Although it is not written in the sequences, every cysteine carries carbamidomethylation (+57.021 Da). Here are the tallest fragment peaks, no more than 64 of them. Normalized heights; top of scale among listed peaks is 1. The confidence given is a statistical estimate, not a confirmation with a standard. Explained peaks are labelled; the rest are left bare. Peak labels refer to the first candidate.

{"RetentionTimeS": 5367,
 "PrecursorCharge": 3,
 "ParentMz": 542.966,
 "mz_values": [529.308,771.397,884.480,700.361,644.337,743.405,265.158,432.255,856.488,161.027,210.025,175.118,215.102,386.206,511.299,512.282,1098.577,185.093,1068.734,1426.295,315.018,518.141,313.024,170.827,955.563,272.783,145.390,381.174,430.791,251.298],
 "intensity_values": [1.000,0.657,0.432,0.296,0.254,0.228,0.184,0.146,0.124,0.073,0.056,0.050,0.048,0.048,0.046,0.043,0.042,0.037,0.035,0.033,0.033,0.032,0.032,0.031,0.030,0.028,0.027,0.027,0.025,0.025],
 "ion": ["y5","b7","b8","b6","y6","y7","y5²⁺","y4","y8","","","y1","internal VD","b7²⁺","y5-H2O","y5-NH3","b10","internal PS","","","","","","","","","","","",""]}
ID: SIRVEDAIVDPSVAR
Posterior probability: 99%
PTMs: none
Calculated mass: 1625.8737 Da
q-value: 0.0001
Observed mass: 1625.876 Da

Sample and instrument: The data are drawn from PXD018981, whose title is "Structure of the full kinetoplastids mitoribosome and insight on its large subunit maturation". Species in the dataset: Leishmania tarentolae and Trypanosoma cruzi cruzi. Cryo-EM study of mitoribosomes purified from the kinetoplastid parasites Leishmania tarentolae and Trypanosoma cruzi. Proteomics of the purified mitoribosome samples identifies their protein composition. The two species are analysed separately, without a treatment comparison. Proteins precipitated in cold ammonium acetate/methanol, digested with trypsin, analysed by nanoLC-MS/MS on a Q Exactive Plus with EASY-nanoLC 1000, label-free. The sample was digested using trypsin.